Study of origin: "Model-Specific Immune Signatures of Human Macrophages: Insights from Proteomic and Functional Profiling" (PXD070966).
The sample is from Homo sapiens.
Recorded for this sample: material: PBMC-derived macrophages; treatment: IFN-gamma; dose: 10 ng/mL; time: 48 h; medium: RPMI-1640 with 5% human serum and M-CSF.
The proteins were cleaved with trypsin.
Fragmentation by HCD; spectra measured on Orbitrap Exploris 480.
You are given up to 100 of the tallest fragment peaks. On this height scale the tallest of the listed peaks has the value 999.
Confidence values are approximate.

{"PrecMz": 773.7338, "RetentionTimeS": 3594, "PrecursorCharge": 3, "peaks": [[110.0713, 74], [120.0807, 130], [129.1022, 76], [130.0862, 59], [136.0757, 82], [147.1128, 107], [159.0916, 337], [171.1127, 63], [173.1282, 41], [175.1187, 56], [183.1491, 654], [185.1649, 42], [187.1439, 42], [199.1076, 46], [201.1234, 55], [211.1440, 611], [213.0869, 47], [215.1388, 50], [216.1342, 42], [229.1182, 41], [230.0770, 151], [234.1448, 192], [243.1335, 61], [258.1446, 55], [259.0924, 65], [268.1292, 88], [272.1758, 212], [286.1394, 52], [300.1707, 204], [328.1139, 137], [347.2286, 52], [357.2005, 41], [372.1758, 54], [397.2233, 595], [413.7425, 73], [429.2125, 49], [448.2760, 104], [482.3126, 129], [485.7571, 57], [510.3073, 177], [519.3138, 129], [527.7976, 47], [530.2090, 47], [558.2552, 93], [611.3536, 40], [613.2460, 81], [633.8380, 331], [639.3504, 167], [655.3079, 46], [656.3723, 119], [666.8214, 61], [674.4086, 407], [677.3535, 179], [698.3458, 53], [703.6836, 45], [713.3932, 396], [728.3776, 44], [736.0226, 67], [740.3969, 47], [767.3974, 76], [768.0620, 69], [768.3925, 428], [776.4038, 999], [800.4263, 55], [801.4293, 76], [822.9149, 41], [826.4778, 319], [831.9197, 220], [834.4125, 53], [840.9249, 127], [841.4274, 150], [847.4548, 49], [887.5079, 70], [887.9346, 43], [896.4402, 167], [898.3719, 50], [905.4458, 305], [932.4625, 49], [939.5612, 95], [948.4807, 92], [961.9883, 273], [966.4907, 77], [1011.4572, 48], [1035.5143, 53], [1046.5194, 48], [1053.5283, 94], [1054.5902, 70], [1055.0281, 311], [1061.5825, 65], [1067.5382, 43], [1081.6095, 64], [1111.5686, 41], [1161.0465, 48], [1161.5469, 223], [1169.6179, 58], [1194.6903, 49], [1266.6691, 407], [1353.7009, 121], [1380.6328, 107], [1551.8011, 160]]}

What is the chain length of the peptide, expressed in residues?
Number of residues: 21.

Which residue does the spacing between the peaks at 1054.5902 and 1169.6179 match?
Delta = 115.0277; match: aspartate (D) (residue mass 115.0269).

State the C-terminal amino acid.
K (lysine).

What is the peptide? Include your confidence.
- PLWIEEPTSPDDILGHATISK, probability 0.99

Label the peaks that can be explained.
776.4038 y15++, 183.1491 a2, 211.1440 b2, 397.2233 b3, 768.3925 b6, 1266.6691 y12, 713.3932 y7, 159.0916 imm. W, 633.8380 y12++, 826.4778 y8, 1055.0281 y19++, 905.4458 y17++, 961.9883 y18++, 831.9197 y16-H2O++, 272.1758 internal-LW-CO, 300.1707 internal-LW, 234.1448 y2, 677.3535 y13++, 510.3073 b4, 896.4402 y17-H2O++, 639.3504 b5, 1551.8011 y15, 841.4274 y16++ iso1, 328.1139 internal-PDD, 482.3126 a4, 519.3138 y5, 840.9249 y16++, 1353.7009 y13, 656.3723 y6, 1380.6328 b12, 147.1128 y1, 448.2760 y4, 939.5612 y9, 1053.5283 b9, 558.2552 internal-WIEE, 948.4807 b8-H2O, 268.1292 internal-PTS-H2O, 613.2460 internal-PTSPDD, 966.4907 b8, 767.3974 y15-H2O++, 129.1022 y1-H2O, 110.0713 imm. H, 413.7425 y8++, 1054.5902 y10, 768.0620 precursor-NH3+++, 259.0924 internal-EE, 171.1127 internal-LG, 243.1335 internal-IE, 130.0862 y1-NH3, 1169.6179 y11, 201.1234 internal-IS, 372.1758 internal-IEE, 1035.5143 b9-H2O, 286.1394 internal-PTS, 347.2286 y3, 215.1388 internal-TI, 429.2125 internal-WIE, 1046.5194 y19-NH3++, 527.7976 y10++, 740.3969 a6, 213.0869 internal-PD, 199.1076 internal-PT, 703.6836 y19+++, 187.1439 internal-TI-CO, 216.1342 y2-H2O, 1111.5686 y20++, 173.1282 internal-IS-CO, 357.2005 y7++, 229.1182 internal-DI, 611.3536 a5